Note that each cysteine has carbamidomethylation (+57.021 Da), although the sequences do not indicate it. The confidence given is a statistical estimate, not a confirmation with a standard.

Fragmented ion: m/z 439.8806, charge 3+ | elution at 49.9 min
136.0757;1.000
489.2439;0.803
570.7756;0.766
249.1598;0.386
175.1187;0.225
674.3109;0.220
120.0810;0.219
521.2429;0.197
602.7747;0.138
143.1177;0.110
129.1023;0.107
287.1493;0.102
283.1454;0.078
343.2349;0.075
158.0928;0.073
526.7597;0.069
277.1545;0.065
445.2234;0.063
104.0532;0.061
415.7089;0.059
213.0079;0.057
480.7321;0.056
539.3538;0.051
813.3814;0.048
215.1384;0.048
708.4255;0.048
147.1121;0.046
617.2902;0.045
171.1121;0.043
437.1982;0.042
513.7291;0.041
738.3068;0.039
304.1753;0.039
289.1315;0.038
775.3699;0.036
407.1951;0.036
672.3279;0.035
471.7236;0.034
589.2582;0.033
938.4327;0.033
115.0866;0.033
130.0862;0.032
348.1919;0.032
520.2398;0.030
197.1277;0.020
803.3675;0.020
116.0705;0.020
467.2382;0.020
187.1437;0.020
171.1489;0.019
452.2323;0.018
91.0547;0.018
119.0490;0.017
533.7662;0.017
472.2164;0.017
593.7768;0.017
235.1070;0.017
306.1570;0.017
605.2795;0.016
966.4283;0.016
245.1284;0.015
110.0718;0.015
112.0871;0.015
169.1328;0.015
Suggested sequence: LYFRGPM[Oxidation]MMR (95%)
Modifications: oxidation on M7 | Mass error: +0.6 ppm | Explained intensity: 72% | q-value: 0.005 | Neutral mass: 1316.620 Da | Order not fixed by the main ion series: F3-R4, G5-M7
Annotation:
136.0757: Imm-Y
489.2439: y8-CH4SO^2
570.7756: y9-CH4SO^2
249.1598: a2
175.1187: y1
674.3109: y6-CH4SO
120.0810: Imm-F
521.2429: y8^2
602.7747: y9^2
158.0928: y1-NH3
277.1545: b2
104.0532: Imm-M
617.2902: y5-CH4SO
437.1982: y3
738.3068: y6
304.1753: FR internal
289.1315: y2-NH3
520.2398: y4-CH4SO
467.2382: YFR internal
306.1570: y2
112.0871: Imm-R-NH3

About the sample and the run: The sample originates from Dreissena polymorpha. The proteins underwent trypsin digestion. Measurements were performed with Q Exactive HF as the instrument.